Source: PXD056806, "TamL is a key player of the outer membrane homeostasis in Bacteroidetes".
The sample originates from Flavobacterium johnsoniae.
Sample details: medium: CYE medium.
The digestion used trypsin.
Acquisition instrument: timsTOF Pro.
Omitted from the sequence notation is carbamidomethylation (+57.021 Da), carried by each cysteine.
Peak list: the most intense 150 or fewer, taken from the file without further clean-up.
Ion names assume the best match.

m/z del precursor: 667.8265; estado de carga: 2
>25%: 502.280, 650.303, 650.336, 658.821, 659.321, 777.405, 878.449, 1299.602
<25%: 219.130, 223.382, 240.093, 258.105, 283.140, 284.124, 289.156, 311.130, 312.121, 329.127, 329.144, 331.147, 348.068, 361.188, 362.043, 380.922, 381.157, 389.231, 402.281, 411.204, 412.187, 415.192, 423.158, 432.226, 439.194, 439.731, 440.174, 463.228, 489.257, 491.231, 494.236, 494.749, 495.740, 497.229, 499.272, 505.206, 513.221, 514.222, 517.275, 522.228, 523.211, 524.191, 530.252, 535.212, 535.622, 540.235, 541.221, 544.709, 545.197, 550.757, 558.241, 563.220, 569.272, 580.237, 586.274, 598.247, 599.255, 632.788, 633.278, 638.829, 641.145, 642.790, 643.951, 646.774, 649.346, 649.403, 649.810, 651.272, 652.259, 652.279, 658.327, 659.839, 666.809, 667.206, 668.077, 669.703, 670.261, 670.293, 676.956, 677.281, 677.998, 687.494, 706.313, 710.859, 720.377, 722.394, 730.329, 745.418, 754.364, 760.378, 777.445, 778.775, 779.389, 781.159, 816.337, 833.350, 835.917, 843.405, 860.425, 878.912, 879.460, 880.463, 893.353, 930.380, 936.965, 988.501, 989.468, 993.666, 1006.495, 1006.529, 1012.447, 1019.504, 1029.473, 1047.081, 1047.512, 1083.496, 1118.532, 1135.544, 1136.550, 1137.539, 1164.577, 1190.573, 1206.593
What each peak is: y2 +NR 289.156; y4 +NV 502.280; y5 +F 649.346; y6 +A 720.377; y7 +G 777.405; y8 +T 878.449; y8++ 439.731; y9 +Q 1006.495; y10 +E 1135.544; y11 +A 1206.593; b3 +QAE 329.144; y7-NH3 760.378; y8-H2O 860.425; y9-H2O 988.501; y9-NH3 989.468; y9-H2O++ 494.749; y10-NH3 1118.532; b3-H2O 311.130; b3-NH3 312.121; b4-H2O 439.194; b4-NH3 440.174; b5-H2O 540.235; b5-NH3 541.221; b6-NH3 598.247; b8-NH3 816.337; b9-NH3 930.380; b10-NH3 1029.473; p-H2O++ 658.821; p-NH3++ 659.321; internal FNV 361.188; internal AFNV 432.226; b6-NH3 isotope 599.255; y8 isotope 879.460; y8 2nd isotope 880.463; y10 isotope 1136.550
Leading candidate: QAEQTGAFNVNR (firm, 99%)
Modifications: none; Explained intensity: 51%; Cleavages seen: 9 of 11; Residues whose order the peaks leave open: N9-V10, N11-R12